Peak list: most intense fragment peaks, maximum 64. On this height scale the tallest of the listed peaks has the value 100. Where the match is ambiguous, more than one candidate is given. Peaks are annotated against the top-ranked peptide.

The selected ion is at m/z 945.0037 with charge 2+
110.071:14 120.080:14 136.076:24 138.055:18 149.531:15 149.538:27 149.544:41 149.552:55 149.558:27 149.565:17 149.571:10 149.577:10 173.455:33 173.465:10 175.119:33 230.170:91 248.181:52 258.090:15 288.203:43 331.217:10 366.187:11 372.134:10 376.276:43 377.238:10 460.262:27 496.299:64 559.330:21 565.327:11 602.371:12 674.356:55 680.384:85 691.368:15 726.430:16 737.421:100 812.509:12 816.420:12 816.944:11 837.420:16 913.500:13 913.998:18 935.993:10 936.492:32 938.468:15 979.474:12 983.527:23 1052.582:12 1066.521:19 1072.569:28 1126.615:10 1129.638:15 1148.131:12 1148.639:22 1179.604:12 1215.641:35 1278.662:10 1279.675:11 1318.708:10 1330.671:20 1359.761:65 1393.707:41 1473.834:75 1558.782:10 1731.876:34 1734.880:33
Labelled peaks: imm. H = 110.071, imm. Y = 136.076, y1+ = 175.119, whole tag = 230.170, b1+ = 331.217, y3-NH3+ = 366.187, b2+ = 460.262, y4+ = 496.299, b3+ = 559.330, b4+ = 674.356, b5+ = 837.420, parent-H2O++ = 935.993, parent-NH3++ = 936.492, b6+ = 938.468, y9+ = 1052.582, b7+ = 1066.521, b8+ = 1179.604, y10+ = 1215.641, b9+ = 1278.662, b9+ iso1 = 1279.675, y11+ = 1330.671, b10+ = 1393.707, y13+ = 1558.782
Peptide call: (tmt)-TEVN(deam)YTQLVDLHAR
Match probability: 0.99
Mods: a TMT 6/10/11-plex tag on the N-terminus and deamidation on N4
Formula: C80[13C]4H134N21[15N]O27
Monoisotopic mass: 1887.9893 Da
Precursor mass error: +1.9 ppm
Bonds covered: 11 of 13
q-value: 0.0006
Protein: Phospholipid hydroperoxide glutathione peroxidase GPX4 (GPX4, P36969)
Species: Homo sapiens
Measured neutral mass: 1887.993 Da

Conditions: The material is from Homo sapiens. Protease for the digest: trypsin. Fragmentation was carried out by HCD, with Orbitrap Fusion as the instrument.